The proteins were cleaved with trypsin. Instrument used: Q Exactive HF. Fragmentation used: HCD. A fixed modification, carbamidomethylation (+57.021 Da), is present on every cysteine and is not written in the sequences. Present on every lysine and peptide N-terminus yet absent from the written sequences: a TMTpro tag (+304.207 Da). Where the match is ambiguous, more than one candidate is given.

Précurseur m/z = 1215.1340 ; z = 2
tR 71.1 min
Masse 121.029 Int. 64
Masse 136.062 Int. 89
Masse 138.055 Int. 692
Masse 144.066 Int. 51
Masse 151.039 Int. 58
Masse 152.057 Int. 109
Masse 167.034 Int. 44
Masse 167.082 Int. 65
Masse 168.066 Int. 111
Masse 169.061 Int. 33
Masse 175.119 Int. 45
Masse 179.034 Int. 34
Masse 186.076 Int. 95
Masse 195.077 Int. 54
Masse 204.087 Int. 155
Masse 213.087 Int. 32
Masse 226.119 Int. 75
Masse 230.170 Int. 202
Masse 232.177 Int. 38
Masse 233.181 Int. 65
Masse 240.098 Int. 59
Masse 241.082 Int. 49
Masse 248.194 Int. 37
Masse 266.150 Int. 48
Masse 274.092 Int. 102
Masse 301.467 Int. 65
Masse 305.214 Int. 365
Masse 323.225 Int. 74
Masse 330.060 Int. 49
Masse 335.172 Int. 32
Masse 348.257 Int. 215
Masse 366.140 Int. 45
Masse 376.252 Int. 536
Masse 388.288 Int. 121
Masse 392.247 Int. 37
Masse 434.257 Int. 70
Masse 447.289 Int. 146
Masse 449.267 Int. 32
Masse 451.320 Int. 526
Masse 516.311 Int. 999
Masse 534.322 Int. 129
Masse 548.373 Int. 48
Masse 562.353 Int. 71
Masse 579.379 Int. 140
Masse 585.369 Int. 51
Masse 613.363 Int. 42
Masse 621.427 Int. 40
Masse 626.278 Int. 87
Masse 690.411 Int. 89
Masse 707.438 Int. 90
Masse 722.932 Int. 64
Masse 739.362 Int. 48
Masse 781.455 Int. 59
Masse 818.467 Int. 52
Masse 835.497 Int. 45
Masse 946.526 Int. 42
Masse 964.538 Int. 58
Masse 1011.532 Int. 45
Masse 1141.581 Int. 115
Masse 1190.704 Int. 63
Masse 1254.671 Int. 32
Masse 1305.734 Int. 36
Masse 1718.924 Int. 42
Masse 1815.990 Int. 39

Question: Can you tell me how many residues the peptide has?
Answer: The peptide has 17 residues.

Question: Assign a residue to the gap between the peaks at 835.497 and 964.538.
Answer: Gap of 129.041 observed, consistent with residue mass 129.043 for glutamate (E).

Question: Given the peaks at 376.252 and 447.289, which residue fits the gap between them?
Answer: The peaks are 71.037 apart, matching alanine (A) with residue mass 71.037.

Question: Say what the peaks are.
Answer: [(451.32, "y1"), (579.38, "y2"), (707.44, "y3"), (835.50, "y4"), (964.54, "y5"), (1190.70, "y7"), (1305.73, "y8"), (1718.92, "y13"), (1815.99, "y14"), (376.25, "b1"), (447.29, "b2"), (562.35, "y2-NH3"), (690.41, "y3-NH3"), (818.47, "y4-NH3"), (946.53, "y5-H2O"), (516.31, "b3-H3PO4"), (613.36, "b4-H3PO4"), (781.46, "b6-H3PO4"), (1141.58, "b10-H3PO4"), (1254.67, "b11-H3PO4"), (348.26, "a1"), (266.15, "internal PPA"), (305.21, "intact tag")]

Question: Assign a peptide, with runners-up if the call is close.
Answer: AAS[Phospho]PPASASDLIEQQQK (95%)